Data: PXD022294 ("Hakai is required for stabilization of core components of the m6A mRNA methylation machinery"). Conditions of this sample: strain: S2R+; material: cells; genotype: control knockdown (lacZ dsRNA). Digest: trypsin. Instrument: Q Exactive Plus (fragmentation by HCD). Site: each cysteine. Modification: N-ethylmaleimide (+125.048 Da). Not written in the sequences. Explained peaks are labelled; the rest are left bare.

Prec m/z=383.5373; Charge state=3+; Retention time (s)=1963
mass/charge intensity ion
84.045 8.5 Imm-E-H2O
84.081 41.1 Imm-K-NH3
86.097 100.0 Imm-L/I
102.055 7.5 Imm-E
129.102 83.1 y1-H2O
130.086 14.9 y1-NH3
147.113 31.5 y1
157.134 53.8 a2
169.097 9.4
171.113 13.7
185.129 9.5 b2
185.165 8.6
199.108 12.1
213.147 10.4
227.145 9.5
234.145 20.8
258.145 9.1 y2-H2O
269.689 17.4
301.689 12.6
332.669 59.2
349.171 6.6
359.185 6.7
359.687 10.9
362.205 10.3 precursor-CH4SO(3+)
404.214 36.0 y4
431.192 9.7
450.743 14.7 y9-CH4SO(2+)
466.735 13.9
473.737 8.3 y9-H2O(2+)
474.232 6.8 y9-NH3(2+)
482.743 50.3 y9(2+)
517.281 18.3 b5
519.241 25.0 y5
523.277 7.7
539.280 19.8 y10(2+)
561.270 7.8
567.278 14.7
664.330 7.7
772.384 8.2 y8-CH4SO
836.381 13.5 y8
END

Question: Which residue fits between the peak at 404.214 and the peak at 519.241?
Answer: Gap of 115.027 observed, consistent with residue mass 115.027 for aspartate (D).

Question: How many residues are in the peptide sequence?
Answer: Residue count: 11.

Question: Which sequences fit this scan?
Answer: ALKGM[Oxidation]IDGAEK, 0.99